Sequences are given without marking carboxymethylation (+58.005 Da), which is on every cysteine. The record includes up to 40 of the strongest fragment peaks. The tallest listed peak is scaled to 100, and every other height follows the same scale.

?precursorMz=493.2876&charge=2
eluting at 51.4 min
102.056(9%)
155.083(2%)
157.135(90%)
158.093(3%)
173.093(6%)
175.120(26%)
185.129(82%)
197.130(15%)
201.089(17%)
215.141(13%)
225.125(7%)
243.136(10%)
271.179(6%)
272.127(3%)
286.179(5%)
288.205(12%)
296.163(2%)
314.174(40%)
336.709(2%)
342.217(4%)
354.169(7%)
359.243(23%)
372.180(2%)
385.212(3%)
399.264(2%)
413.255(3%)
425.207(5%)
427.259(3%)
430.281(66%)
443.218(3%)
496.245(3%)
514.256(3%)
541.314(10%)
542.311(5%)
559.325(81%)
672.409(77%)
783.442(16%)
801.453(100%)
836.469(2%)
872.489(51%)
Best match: LAELEAALR
How sure: high
Modified residues: none | Formula: C43H76N12O14 | Calculated monoisotopic mass: 984.5604 Da | Precursor error: +0.3 ppm | Matched intensity: 96% | Backbone bonds with an ion: 8 of 8 | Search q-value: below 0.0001 | Measured neutral mass: 984.561 Da
What each peak is: 102.06 [Imm-E] | 157.14 [a2] | 158.09 [y1-NH3] | 173.09 [int(AE-CO)] | 175.12 [y1] | 185.13 [b2] | 201.09 [int(AE)] | 215.14 [int(EL-CO)] | 225.13 [int(EL-H2O)] | 243.14 [int(EL)] | 271.18 [y2-NH3] | 272.13 [int(EAA)] | 286.18 [a3] | 288.21 [y2] | 296.16 [b3-H2O] | 314.17 [b3] | 336.71 [y6^2] | 342.22 [y3-NH3] | 354.17 [int(ELE-H2O)] | 359.24 [y3] | 372.18 [int(ELE)] | 385.21 [int(LEAA)] | 399.26 [a4] | 413.26 [y4-NH3] | 427.26 [b4] | 430.28 [y4] | 443.22 [int(AELE)] | 541.31 [y5-H2O] | 559.33 [y5] | 672.41 [y6] | 783.44 [y7-H2O] | 801.45 [y7] | 872.49 [y8]

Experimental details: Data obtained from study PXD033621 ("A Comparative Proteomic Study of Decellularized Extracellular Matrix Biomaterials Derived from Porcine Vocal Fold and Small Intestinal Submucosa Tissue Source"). The analysed material came from Sus scrofa. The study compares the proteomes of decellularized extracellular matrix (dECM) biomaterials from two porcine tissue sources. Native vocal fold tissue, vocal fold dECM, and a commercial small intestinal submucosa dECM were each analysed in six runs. Vocal fold dECM made by NaCl lysis, nuclease and isopropanol washes, then cryomilling. Lysates run as a single stacking gel band, reduced with DTT, alkylated with iodoacetic acid, trypsin digested. Nano-LC C18 3 h gradient, Orbitrap Fusion, HCD top speed. The sample: material: vocal fold; treatment: decellularized. Protease used: trypsin. Spectra were acquired on Orbitrap Fusion.